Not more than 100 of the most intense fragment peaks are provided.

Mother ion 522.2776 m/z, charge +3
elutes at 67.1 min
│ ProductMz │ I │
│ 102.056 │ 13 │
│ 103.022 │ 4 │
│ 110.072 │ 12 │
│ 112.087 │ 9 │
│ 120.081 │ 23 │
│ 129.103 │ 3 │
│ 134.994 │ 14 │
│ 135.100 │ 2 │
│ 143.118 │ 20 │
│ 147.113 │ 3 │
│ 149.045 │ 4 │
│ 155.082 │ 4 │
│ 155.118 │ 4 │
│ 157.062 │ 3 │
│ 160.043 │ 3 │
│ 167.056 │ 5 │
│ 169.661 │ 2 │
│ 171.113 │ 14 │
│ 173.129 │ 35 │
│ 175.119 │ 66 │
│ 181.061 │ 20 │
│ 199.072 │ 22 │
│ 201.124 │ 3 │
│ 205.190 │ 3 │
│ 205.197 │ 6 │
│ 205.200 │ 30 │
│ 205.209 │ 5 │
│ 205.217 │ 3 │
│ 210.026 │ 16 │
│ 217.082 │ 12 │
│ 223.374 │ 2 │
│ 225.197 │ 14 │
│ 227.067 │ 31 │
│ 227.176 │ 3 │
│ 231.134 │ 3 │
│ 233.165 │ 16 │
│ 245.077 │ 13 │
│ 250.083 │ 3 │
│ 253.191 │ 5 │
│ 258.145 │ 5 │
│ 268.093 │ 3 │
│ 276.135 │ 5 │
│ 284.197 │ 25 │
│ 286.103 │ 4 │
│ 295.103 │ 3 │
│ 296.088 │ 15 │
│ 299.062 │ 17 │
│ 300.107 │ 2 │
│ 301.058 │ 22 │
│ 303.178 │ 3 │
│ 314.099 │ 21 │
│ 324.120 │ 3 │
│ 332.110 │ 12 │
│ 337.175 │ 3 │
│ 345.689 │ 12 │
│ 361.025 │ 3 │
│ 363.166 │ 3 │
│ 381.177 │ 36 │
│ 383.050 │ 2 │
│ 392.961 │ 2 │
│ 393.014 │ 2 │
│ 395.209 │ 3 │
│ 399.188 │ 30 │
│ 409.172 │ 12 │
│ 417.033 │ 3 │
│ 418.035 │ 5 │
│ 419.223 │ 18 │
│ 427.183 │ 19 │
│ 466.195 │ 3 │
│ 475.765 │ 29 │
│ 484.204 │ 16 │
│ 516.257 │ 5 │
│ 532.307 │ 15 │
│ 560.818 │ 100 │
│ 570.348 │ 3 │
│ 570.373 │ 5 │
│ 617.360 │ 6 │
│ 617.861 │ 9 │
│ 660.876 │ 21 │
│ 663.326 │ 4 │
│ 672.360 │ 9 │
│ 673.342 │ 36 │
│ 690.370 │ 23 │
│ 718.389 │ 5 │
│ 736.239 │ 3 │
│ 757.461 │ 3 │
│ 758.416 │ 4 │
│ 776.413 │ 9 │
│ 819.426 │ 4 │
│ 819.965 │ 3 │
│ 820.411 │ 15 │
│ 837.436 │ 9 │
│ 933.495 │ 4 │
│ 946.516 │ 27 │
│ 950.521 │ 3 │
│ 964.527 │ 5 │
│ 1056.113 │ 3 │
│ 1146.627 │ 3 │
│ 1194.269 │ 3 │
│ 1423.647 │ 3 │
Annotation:
175.119,y1
690.370,y5
345.689,y5++
837.436,y6
419.223,y6++
950.521,y7
475.765,y7++
532.307,y8++
560.818,y9++
617.360,y10++
660.876,y11++
718.389,y12++
245.077,b2
332.110,b3
672.360,y5-H2O
673.342,y5-NH3
337.175,y5-NH3++
819.426,y6-H2O
820.411,y6-NH3
933.495,y7-NH3
227.067,b2-H2O
314.099,b3-H2O
427.183,b4-H2O
484.204,b5-H2O
102.056,a1
217.082,a2
143.118,LG-CO internal
171.113,LG internal
173.129,SL-CO internal
201.124,SL internal
227.176,IL internal
258.145,SLG internal
284.197,LGI internal
516.257,PFRD internal
112.087,Imm-R-NH3
120.081,Imm-F
Sequence: EDSLGILFPFRDR - very high, 99%
Chemical formula: C71H109N19O21
Error: +4.1 ppm
Explained intensity: 58%
Bonds covered: 9 of 12
Stretches of unproven order: P9-D12

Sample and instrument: Species: Homo sapiens. Sample conditions: strain: U2OS; material: cells; method: Q Exactive HF; fraction: F2. The enzyme used for digestion was trypsin. The fragmentation method was HCD.